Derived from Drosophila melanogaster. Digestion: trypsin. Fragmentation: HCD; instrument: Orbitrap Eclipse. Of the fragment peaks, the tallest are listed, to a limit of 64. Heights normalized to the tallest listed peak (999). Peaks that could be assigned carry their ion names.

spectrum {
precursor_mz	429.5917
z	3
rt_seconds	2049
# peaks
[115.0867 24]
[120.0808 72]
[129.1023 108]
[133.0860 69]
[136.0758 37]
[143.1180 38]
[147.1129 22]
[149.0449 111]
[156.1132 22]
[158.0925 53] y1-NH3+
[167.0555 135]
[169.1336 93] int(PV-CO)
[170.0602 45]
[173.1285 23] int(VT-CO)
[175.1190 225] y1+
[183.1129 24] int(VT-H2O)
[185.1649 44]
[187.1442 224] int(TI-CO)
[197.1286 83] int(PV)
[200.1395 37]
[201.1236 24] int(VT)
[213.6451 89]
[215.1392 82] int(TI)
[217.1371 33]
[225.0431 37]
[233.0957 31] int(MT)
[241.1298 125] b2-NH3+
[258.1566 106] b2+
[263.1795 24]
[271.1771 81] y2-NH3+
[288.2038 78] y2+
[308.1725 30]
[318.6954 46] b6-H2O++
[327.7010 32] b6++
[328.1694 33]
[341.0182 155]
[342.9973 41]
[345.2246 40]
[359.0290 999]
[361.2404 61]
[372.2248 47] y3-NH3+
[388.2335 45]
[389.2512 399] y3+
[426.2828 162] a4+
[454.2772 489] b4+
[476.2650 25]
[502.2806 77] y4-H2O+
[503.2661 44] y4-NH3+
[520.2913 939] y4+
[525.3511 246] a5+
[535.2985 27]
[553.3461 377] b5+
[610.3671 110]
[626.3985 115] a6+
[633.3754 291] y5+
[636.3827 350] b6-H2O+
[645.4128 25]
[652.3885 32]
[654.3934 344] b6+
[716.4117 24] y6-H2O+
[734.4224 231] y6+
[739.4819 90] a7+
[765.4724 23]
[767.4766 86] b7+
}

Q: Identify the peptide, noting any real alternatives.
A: TRPVVTIMTLR
Match probability: 0.99

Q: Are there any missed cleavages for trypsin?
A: The peptide contains none.

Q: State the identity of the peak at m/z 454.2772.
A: The ion at m/z 454.2772 is b4+, corresponding to the first 4 residues (TRPV), charge 1+.

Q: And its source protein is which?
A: LD30122p (Vap33, Q9W4N8), residues 25 to 35.